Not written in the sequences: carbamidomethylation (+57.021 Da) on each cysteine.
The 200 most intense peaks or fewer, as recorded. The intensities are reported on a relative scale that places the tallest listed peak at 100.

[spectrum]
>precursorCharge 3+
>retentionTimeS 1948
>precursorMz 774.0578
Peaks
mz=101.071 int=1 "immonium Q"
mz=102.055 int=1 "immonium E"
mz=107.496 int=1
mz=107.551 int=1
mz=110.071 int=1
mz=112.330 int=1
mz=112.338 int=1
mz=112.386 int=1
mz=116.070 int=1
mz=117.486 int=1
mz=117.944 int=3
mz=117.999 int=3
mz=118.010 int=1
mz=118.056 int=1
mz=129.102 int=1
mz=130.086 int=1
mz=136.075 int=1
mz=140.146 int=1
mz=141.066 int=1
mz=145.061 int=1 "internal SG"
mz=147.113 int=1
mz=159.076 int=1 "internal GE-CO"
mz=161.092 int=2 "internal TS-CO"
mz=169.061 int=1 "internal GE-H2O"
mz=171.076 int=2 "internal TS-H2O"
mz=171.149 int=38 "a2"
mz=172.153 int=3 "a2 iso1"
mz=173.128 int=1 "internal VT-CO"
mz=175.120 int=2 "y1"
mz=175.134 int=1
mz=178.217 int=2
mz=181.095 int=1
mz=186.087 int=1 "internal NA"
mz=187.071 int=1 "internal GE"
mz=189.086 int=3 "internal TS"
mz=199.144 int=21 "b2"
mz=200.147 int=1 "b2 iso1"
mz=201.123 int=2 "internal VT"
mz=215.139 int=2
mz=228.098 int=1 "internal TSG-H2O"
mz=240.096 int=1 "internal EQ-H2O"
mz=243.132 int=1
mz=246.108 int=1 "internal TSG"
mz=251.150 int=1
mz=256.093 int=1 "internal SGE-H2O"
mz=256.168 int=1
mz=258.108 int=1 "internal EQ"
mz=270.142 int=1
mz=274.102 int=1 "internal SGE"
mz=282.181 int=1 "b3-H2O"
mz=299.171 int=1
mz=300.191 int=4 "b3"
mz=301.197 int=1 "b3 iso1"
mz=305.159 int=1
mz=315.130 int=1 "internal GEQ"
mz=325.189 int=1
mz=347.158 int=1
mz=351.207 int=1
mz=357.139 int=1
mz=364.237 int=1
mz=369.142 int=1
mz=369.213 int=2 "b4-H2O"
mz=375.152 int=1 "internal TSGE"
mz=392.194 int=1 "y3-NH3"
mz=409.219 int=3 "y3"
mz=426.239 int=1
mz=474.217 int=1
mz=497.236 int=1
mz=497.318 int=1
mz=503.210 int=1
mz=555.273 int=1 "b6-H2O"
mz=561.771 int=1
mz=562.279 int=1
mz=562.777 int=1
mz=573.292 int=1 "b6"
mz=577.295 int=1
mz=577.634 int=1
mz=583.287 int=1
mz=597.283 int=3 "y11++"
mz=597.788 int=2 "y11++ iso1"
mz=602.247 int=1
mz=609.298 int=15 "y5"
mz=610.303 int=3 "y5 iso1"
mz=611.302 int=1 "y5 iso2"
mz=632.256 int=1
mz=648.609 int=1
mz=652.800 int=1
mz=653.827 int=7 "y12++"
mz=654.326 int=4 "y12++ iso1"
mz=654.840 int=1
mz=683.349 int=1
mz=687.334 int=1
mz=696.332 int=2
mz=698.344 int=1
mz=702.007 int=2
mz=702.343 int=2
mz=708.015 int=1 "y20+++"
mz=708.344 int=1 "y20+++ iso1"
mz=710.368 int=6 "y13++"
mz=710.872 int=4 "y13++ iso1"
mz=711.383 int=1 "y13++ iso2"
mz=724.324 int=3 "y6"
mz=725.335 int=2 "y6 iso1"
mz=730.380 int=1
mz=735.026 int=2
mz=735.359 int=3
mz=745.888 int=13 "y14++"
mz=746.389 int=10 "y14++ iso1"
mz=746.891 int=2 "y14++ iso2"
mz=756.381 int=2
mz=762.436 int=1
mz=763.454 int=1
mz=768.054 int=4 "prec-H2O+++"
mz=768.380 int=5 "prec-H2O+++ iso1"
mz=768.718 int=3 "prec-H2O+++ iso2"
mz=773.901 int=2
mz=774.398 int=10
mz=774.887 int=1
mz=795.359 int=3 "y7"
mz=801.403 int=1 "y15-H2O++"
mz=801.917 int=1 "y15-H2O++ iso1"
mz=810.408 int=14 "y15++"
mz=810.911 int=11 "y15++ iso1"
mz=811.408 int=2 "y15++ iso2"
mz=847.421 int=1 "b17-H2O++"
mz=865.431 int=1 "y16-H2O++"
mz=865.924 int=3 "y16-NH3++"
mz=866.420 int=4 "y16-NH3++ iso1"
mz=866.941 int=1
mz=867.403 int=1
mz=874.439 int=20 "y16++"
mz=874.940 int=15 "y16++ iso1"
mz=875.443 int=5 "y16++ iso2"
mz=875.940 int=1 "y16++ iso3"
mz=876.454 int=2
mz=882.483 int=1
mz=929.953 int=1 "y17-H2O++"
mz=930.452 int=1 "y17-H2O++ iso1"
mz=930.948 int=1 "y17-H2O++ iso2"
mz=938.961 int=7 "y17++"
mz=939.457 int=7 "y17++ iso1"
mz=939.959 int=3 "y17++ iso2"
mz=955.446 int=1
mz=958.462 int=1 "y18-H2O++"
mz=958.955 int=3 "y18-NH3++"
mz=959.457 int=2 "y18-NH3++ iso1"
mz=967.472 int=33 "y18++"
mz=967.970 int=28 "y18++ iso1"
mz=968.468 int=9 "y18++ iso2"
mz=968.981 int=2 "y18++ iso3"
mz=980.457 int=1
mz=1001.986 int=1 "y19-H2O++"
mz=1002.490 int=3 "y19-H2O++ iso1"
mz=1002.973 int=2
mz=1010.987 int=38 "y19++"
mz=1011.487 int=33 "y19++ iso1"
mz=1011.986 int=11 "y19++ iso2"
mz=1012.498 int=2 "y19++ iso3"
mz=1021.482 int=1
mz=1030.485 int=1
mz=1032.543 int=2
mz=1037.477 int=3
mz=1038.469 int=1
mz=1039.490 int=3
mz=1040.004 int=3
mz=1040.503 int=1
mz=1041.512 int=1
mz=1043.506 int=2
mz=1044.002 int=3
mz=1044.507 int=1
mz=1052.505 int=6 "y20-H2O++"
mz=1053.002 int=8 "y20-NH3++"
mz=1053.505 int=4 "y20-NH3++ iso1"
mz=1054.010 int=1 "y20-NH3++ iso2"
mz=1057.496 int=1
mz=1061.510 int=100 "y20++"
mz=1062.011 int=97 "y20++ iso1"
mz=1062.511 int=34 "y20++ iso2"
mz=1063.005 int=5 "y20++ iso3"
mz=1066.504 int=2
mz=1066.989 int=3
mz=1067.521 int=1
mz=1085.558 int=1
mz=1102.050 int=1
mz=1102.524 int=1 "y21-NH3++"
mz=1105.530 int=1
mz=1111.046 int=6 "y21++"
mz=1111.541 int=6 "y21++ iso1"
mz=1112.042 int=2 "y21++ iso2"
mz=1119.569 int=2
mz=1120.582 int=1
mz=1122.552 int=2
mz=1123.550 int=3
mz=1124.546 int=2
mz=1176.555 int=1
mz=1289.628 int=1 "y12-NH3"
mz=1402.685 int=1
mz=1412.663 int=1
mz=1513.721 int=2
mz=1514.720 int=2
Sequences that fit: {"VVTSGEQEAILRGNAADAESFR": "high"}
Mods: none | Formula: C97H158N30O36 | Theoretical neutral mass: 2319.1455 Da | Explained intensity: 86% | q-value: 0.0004 | Order not shown by the fragments: R12-A15, A18-E19, S20-F21

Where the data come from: Conditions of this sample: run type: standard; material: synthetic tryptic peptide pool. Instrument: Orbitrap Fusion ETD (fragmentation by HCD). These are synthetic peptides, not a digest.